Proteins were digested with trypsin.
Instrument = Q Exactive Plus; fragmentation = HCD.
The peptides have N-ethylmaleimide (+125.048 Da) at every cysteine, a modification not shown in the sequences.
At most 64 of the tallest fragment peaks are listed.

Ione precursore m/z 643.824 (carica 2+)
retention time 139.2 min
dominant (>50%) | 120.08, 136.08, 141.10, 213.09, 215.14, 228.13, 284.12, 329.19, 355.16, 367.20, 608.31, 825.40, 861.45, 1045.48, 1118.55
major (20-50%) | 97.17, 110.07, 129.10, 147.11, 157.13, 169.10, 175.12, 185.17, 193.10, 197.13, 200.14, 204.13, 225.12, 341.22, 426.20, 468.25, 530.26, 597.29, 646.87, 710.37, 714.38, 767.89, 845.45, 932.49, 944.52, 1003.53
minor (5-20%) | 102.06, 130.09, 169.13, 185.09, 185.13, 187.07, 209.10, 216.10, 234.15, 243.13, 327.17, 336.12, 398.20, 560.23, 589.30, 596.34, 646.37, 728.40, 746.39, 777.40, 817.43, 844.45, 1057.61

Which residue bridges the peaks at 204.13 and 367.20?
The residue matching the gap of 163.07 is tyrosine (Y), residue mass 163.06.

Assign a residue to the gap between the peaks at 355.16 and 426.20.
Observed 71.04, residue mass 71.04, matched to alanine (A).

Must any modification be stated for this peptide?
None to report.

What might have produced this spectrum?
1. APDAAFALYYGK, 99%

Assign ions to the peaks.
147.11 y1, 204.13 y2, 367.20 y3, 530.26 y4, 714.38 y6, 861.45 y7, 932.49 y8, 1003.53 y9, 1118.55 y10, 608.31 y11²⁺, 169.10 b2, 284.12 b3, 355.16 b4, 426.20 b5, 129.10 y1-H2O, 130.09 y1-NH3, 141.10 a2, 327.17 a4, 398.20 a5, 157.13 AL-CO internal, 185.09 PD-CO internal, 185.13 AL internal, 187.07 DA internal, 213.09 PD internal, 120.08 immonium F, 136.08 immonium Y